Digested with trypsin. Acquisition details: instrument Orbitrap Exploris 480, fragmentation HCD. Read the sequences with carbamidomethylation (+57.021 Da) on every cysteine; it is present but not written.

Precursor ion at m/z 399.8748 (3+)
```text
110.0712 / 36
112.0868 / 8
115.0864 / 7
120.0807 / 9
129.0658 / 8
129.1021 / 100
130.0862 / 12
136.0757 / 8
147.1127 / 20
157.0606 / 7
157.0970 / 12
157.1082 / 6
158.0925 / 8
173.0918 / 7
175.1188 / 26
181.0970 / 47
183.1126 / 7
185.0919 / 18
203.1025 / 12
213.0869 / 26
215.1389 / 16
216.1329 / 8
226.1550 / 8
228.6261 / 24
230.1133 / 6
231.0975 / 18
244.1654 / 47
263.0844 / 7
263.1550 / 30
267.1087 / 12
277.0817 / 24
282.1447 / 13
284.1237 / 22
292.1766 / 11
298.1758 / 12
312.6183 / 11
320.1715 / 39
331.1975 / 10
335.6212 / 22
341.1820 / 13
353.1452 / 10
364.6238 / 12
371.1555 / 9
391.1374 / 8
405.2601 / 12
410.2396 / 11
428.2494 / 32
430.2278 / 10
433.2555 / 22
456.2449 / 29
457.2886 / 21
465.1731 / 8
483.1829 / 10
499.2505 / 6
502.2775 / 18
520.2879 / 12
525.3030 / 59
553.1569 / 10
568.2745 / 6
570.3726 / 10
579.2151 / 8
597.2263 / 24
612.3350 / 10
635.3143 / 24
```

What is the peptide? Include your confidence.
SKPDASSPPSPK
Estimated probability: 0.99

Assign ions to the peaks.
y(1)-H2O+ at 129.1021; y(1)-NH3+ at 130.0862; y(1)+ at 147.1127; b(3)++ at 157.0970; b(2)+ at 216.1329; y(2)-H2O+ at 226.1550; y(2)+ at 244.1654; y(5)++ at 263.1550; SPP internal at 282.1447; PDA internal at 284.1237; y(3)+ at 331.1975; y(7)-H2O++ at 341.1820; PDAS internal at 371.1555; y(4)-H2O+ at 410.2396; y(4)+ at 428.2494; b(5)+ at 499.2505; y(5)+ at 525.3030; b(6)-H2O+ at 568.2745; y(6)+ at 612.3350

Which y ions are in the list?
y1, y2, y3, y4, y5 and y6.